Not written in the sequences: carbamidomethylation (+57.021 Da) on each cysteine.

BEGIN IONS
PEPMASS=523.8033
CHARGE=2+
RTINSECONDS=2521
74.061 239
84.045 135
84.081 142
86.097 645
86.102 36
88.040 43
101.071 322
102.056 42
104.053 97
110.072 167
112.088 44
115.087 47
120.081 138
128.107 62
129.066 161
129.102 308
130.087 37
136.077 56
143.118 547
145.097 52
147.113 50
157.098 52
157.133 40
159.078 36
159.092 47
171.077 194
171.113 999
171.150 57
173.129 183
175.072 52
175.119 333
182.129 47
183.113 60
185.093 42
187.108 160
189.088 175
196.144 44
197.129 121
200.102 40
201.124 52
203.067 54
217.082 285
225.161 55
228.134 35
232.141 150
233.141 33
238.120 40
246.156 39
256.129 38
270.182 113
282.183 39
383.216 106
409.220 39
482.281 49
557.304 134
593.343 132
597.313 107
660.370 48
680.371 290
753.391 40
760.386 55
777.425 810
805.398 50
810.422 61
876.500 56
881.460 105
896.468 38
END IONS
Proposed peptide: AVVPSAIYAR (0.99)
Modified residues: none
Precursor mass error: +0.0 ppm
Explained intensity: 49%
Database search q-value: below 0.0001
Order taken from the database: A1-V2, A6-I7
Assignments: b2 171.113; y7 777.425; imm L/I 86.097; a2 143.118; y1 175.119; y6 680.371; y5 593.343; int(VP) 197.129; b3 270.182; imm Y 136.077; y8 876.500; int(PS-CO) 157.098; imm R-NH3 112.088; int(PS) 185.093; int(PSA-H2O) 238.120; y2 246.156; y3 409.220; int(PSA) 256.129; int(SA) 159.078

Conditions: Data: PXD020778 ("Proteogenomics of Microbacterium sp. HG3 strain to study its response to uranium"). Sample species: Microbacterium sp. Sample details: strain: HG3. Proteolysis was carried out with trypsin. The measurements were made on Q Exactive HF.